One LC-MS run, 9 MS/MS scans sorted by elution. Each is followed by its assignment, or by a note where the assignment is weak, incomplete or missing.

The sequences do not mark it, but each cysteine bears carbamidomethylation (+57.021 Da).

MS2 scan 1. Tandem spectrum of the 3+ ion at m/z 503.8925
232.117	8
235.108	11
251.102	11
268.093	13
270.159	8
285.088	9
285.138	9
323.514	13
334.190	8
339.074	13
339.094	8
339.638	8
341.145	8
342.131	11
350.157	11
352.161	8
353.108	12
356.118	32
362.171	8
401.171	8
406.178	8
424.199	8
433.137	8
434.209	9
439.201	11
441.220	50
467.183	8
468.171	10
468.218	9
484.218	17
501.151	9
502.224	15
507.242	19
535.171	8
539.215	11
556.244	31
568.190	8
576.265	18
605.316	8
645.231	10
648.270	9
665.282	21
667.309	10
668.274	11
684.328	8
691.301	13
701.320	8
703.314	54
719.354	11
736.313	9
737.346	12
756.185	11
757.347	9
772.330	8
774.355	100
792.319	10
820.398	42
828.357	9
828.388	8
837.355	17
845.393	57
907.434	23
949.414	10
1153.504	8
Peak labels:
* 441.220 = y3
* 556.244 = y4
* 703.314 = y5
* 352.161 = y5++
* 774.355 = y6
* 845.393 = y7
* 691.301 = y12++
* 502.224 = b5
* 665.282 = b6
* 736.313 = b7
* 668.274 = b12++
* 424.199 = y3-NH3
* 539.215 = y4-NH3
* 828.357 = y7-NH3
* 341.145 = b3-NH3
* 484.218 = b5-H2O
* 648.270 = b6-NH3
* 235.108 = int(YA)
* 251.102 = int(SY)
Best match: KNDGSYAAFDHER
Assignment confidence: 0.99
Alternative assignments: none

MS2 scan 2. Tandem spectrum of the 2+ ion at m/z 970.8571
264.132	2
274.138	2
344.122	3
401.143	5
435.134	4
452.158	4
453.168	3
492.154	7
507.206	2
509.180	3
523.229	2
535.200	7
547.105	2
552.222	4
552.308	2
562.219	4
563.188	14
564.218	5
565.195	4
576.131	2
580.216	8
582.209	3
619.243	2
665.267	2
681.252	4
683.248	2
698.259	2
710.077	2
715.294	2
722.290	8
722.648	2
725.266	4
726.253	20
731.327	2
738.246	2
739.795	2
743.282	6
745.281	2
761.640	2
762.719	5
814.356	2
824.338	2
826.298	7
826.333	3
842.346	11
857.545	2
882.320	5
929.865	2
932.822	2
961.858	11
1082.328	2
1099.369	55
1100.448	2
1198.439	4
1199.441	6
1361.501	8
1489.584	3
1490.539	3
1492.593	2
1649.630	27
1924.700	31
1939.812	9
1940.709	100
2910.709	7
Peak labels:
* 564.218 = y4
* 665.267 = y5
* 722.290 = y6
* 882.320 = y7
* 1099.369 = y9
* 1198.439 = y10
* 1361.501 = y11
* 681.252 = y11++
* 745.281 = y13++
* 452.158 = b3
* 509.180 = b4
* 580.216 = b5
* 743.282 = b6
* 842.346 = b7
* 435.134 = b3-NH3
* 492.154 = b4-NH3
* 563.188 = b5-NH3
* 725.266 = b6-H2O
* 726.253 = b6-NH3
* 824.338 = b7-H2O
* 264.132 = a2
* 552.222 = a5
* 814.356 = a7
* 961.858 = prec-H2O++
* 1940.709 = prec
* 1199.441 = y10 13C
Best match: QYCGAYVGCCGTCDNR
Assignment confidence: 0.99
Alternative assignments: none

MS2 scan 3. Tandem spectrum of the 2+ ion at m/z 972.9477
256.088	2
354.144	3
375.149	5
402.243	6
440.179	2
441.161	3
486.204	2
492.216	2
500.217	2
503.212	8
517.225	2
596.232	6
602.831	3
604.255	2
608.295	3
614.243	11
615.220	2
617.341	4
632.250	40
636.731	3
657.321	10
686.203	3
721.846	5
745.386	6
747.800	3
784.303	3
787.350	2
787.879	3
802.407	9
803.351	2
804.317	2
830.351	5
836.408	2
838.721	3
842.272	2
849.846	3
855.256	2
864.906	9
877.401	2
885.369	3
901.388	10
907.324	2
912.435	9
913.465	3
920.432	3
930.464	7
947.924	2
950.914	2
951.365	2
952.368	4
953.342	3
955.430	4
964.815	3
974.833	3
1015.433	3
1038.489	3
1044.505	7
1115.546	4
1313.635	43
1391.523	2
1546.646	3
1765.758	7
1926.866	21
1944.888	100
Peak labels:
* 402.243 = y3
* 745.386 = y6
* 802.407 = y7
* 930.464 = y8
* 1044.505 = y9
* 1115.546 = y10
* 1313.635 = y12
* 657.321 = y12++
* 721.846 = y13++
* 836.408 = y15++
* 864.906 = y16++
* 375.149 = b4
* 503.212 = b5
* 632.250 = b6
* 830.351 = b8
* 901.388 = b9
* 1015.433 = b10
* 256.088 = b3-H2O
* 614.243 = b6-H2O
* 615.220 = b6-NH3
* 604.255 = a6
* 1944.888 = prec
Best match: DTGTQEPTANQGEDVLNR
Assignment confidence: 0.99
Alternative assignments: none

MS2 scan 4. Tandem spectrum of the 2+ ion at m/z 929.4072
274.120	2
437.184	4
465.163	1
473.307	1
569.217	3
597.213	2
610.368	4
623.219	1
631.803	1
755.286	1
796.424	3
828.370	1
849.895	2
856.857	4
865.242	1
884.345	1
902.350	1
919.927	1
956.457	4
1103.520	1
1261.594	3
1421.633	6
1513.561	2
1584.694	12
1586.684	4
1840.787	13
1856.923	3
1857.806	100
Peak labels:
* 473.307 = y4
* 610.368 = y5
* 796.424 = y7
* 956.457 = y8
* 1103.520 = y9
* 1261.594 = y11
* 1421.633 = y12
* 1584.694 = y13
* 274.120 = b2
* 437.184 = b3
* 597.213 = b4
* 755.286 = b6
* 902.350 = b7
* 1513.561 = b12
* 884.345 = b7-H2O
* 569.217 = a4
* 1857.806 = prec
Best match: CLYCGTFCGEHQVVK
Assignment confidence: 0.99
Alternative assignments: none

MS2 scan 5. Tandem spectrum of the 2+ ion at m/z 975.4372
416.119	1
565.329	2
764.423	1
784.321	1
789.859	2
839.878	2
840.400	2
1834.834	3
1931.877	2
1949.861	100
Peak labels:
* 565.329 = y5
* 764.423 = y8
* 839.878 = y16++
* 1834.834 = y18
* 784.321 = b16-H2O++
* 1949.861 = prec
Best match: DGVTCEASNDHGAASLAFK
Assignment confidence: 0.60
Alternative assignments: none

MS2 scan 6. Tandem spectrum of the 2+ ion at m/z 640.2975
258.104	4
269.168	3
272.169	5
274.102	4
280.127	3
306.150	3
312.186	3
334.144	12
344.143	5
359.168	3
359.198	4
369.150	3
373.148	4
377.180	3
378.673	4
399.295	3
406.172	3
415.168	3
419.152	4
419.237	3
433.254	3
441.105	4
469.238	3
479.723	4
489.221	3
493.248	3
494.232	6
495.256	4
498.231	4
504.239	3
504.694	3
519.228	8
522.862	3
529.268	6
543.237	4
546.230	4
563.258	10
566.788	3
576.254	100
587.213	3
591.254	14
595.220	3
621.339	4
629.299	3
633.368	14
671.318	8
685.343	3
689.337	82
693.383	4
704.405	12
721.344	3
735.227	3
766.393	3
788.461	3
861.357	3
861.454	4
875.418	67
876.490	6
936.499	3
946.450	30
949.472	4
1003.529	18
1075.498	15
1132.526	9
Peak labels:
* 272.169 = y2
* 359.198 = y3
* 519.228 = y4
* 576.254 = y5
* 689.337 = y6
* 875.418 = y7
* 946.450 = y8
* 1075.498 = y9
* 1132.526 = y10
* 334.144 = b3
* 591.254 = b5
* 671.318 = y6-H2O
* 306.150 = a3
* 563.258 = a5
Best match: FGEAWLGCSPR
Assignment confidence: 0.99
Alternative assignments: none

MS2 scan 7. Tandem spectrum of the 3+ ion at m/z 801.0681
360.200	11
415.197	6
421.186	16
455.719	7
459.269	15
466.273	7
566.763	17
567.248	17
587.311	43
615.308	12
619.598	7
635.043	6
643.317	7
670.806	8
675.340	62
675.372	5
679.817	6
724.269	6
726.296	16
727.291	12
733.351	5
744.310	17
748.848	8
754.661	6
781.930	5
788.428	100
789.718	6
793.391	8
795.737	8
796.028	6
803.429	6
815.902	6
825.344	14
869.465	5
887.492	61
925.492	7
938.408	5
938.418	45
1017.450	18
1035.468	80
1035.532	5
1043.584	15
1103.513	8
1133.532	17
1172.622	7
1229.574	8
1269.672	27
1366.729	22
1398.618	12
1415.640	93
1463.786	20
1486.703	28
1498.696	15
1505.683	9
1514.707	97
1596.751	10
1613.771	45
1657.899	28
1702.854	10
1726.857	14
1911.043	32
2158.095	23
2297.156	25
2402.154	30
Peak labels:
* 360.200 = y4
* 459.269 = y5
* 675.340 = y7
* 788.428 = y8
* 887.492 = y9
* 1043.584 = y11
* 1172.622 = y12
* 1269.672 = y13
* 1366.729 = y14
* 1463.786 = y15
* 1657.899 = y17
* 1911.043 = y19
* 2158.095 = y21
* 744.310 = b6
* 421.186 = b7++
* 938.418 = b8
* 1035.468 = b9
* 566.763 = b10++
* 1229.574 = b11
* 679.817 = b12++
* 1415.640 = b13
* 1514.707 = b14
* 1613.771 = b15
* 1726.857 = b16
* 726.296 = b6-H2O
* 727.291 = b6-NH3
* 1017.450 = b9-H2O
* 670.806 = b12-H2O++
* 1398.618 = b13-NH3
* 748.848 = b14-H2O++
* 1596.751 = b15-NH3
* 1486.703 = a14
Best match: ENSCPRPPPPPEGVVISEVGGAR
Assignment confidence: 0.99
Alternative assignments: none

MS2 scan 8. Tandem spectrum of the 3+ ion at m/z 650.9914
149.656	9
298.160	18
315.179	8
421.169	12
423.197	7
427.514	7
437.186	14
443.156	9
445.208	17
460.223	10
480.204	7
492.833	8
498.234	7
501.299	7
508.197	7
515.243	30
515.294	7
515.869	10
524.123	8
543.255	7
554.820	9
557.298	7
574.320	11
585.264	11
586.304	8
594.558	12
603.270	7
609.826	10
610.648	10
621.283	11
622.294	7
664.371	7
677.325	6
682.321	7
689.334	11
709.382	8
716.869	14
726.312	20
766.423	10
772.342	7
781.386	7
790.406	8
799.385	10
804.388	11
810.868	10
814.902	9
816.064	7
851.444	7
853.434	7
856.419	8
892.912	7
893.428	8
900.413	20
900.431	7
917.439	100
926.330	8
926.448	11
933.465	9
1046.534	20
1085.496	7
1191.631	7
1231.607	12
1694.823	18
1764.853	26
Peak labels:
* 574.320 = y5
* 689.334 = y6
* 917.439 = y8
* 1231.607 = y10
* 1764.853 = y15
* 926.448 = y16++
* 557.298 = y5-NH3
* 900.413 = y8-NH3
* 781.386 = y13-NH3++
* 421.169 = int(SADF)
* 515.294 = int(SIWK)
Best match: VSADFSIWKPMDINEAK
Assignment confidence: 0.90
Alternative assignments: none

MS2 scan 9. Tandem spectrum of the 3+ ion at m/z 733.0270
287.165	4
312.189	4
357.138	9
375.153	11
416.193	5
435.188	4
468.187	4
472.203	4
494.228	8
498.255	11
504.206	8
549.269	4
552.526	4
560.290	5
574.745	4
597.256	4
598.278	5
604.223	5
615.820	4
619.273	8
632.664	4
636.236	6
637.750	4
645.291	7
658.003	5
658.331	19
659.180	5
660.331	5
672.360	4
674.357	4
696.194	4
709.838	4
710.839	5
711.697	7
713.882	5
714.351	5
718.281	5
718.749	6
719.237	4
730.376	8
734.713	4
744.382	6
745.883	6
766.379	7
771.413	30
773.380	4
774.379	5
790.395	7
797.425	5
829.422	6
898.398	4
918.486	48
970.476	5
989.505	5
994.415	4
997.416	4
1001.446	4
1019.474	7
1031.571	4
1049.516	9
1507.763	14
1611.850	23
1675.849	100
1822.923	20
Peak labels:
* 658.331 = y5
* 771.413 = y6
* 918.486 = y7
* 1031.571 = y8
* 1507.763 = y12
* 1675.849 = y14
* 1822.923 = y15
* 375.153 = b4
* 619.273 = b6
* 1019.474 = b10
* 745.883 = y12-NH3++
* 1611.850 = y14-CH4SO
* 829.422 = y14-H2O++
* 357.138 = b4-H2O
* 504.206 = b5-H2O
* 1001.446 = b10-H2O
* 711.697 = prec-CH4SO+++
* 498.255 = int(PATLD)
* 645.291 = int(PATLDM[+15.9949])
Best match: TASDFPATLDM[+15.9949]IFITCHLK
Assignment confidence: 0.99
Alternative assignments: none

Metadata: Proteins were cut into peptides with trypsin. The mass spectrometer was timsTOF Pro.